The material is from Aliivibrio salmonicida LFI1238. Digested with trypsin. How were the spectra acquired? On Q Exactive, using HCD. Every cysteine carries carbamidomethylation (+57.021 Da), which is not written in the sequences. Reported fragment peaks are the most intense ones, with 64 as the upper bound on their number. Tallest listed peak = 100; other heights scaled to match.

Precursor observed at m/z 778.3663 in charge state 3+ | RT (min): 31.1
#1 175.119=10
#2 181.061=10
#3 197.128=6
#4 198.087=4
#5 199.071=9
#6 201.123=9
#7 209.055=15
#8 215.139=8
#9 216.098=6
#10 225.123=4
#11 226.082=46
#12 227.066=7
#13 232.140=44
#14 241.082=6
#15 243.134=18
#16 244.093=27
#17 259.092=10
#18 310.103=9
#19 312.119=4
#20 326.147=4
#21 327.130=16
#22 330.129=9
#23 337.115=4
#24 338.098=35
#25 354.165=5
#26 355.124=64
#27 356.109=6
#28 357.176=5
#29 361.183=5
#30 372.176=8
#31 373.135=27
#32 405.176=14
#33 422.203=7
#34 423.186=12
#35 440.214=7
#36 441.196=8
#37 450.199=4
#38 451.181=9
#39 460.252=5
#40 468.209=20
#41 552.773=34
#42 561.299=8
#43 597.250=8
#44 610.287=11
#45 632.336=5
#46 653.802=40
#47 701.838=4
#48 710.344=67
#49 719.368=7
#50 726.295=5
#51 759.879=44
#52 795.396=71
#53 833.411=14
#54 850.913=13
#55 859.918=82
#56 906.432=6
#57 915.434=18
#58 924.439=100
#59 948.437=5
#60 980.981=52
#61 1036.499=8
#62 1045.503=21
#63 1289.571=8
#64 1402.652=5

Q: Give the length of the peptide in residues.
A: The peptide has 21 residues.

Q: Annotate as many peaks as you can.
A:
| m/z | ion |
|---|---|
| 175.119 | y_1 |
| 232.140 | y_2 |
| 361.183 | y_3 |
| 460.252 | y_4 |
| 561.299 | y_5 |
| 632.336 | y_6 |
| 719.368 | y_7 |
| 833.411 | y_8 |
| 948.437 | y_9 |
| 552.773 | y_10(2+) |
| 610.287 | y_11(2+) |
| 653.802 | y_12(2+) |
| 710.344 | y_13(2+) |
| 759.879 | y_14(2+) |
| 795.396 | y_15(2+) |
| 859.918 | y_16(2+) |
| 924.439 | y_17(2+) |
| 980.981 | y_18(2+) |
| 1045.503 | y_19(2+) |
| 244.093 | b_2 |
| 373.135 | b_3 |
| 1289.571 | y_12-NH3 |
| 1402.652 | y_13-NH3 |
| 701.838 | y_13-NH3(2+) |
| 850.913 | y_16-H2O(2+) |
| 915.434 | y_17-H2O(2+) |
| 1036.499 | y_19-H2O(2+) |
| 226.082 | b_2-H2O |
| 227.066 | b_2-NH3 |
| 355.124 | b_3-H2O |
| 356.109 | b_3-NH3 |
| 468.209 | b_4-H2O |
| 597.250 | b_5-H2O |
| 726.295 | b_6-H2O |
| 216.098 | a_2 |
| 201.123 | internal LS |
| 215.139 | internal EL-CO |
| 225.123 | internal EL-H2O |
| 241.082 | internal EE-H2O |
| 243.134 | internal EL |
| 259.092 | internal EE |
| 312.119 | internal EEA-H2O |
| 330.129 | internal EEA |
| 354.165 | internal ELE-H2O |
| 357.176 | internal NEL |
| 372.176 | internal ELE |

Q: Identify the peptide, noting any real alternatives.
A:
1. ENELEEAVLSDRDNSATVEGR (confident, 99%)

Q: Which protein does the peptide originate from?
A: Translation initiation factor IF-2 (infB, B6ENE2), residues 371 to 391.

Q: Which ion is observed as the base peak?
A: The ion y_17(2+) accounts for m/z 924.439: the last 17 residues (EEAVLSDRDNSATVEGR), charge 2+.

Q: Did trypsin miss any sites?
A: After R12; 1 in total.

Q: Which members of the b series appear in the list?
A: b2 and b3.